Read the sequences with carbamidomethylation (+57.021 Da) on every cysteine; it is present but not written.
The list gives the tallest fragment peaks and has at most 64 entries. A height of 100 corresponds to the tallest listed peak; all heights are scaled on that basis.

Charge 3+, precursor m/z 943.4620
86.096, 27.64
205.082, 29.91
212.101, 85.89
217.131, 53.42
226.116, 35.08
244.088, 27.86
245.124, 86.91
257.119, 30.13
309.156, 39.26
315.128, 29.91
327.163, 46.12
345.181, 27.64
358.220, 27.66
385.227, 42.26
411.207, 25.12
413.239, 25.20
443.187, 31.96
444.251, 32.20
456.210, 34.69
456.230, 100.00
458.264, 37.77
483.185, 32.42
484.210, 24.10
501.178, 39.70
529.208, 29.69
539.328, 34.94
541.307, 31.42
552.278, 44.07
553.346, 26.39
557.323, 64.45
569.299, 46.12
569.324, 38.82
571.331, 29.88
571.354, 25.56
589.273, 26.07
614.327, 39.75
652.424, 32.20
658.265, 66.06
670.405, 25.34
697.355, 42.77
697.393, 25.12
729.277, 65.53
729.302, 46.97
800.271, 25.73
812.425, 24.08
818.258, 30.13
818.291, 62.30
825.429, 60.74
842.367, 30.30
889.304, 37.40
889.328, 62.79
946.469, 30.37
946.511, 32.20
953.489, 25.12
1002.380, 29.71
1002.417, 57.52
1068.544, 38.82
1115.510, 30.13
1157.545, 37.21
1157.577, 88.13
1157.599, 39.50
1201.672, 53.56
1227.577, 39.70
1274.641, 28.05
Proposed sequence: GTSVVLICPQDGMEAIPNPFIQQQDA, strong, 90%
Modifications: only the fixed ones | Taxon: Homo sapiens | Residues whose order the peaks leave open: G1-V4, C8-I16, P17-N18, P19-Q24, D25-A26
Matched peaks:
86.096, 27.64 immonium L/I
205.082, 29.91 y2
212.101, 85.89 unassigned
217.131, 53.42 unassigned
226.116, 35.08 unassigned
244.088, 27.86 unassigned
245.124, 86.91 unassigned
257.119, 30.13 unassigned
309.156, 39.26 unassigned
315.128, 29.91 y3-H2O
327.163, 46.12 b4-H2O
345.181, 27.64 b4
358.220, 27.66 unassigned
385.227, 42.26 unassigned
411.207, 25.12 unassigned
413.239, 25.20 unassigned
443.187, 31.96 y4-H2O
444.251, 32.20 b5
456.210, 34.69 unassigned
456.230, 100.00 unassigned
458.264, 37.77 unassigned
483.185, 32.42 unassigned
484.210, 24.10 unassigned
501.178, 39.70 unassigned
529.208, 29.69 unassigned
539.328, 34.94 b6-H2O
541.307, 31.42 unassigned
552.278, 44.07 unassigned
553.346, 26.39 unassigned
557.323, 64.45 b6
569.299, 46.12 unassigned
569.324, 38.82 unassigned
571.331, 29.88 unassigned
571.354, 25.56 unassigned
589.273, 26.07 unassigned
614.327, 39.75 unassigned
652.424, 32.20 unassigned
658.265, 66.06 unassigned
670.405, 25.34 b7
697.355, 42.77 unassigned
697.393, 25.12 unassigned
729.277, 65.53 unassigned
729.302, 46.97 unassigned
800.271, 25.73 unassigned
812.425, 24.08 b8-H2O
818.258, 30.13 unassigned
818.291, 62.30 unassigned
825.429, 60.74 unassigned
842.367, 30.30 unassigned
889.304, 37.40 unassigned
889.328, 62.79 unassigned
946.469, 30.37 y8
946.511, 32.20 unassigned
953.489, 25.12 unassigned
1002.380, 29.71 unassigned
1002.417, 57.52 unassigned
1068.544, 38.82 unassigned
1115.510, 30.13 unassigned
1157.545, 37.21 y10
1157.577, 88.13 unassigned
1157.599, 39.50 unassigned
1201.672, 53.56 unassigned
1227.577, 39.70 unassigned
1274.641, 28.05 unassigned

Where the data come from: The sample analysed here came from Homo sapiens. Sample details: material: induced pluripotent stem cells; strain: 32R1-P32. Proteins were digested with trypsin. Acquisition instrument: TripleTOF 5600.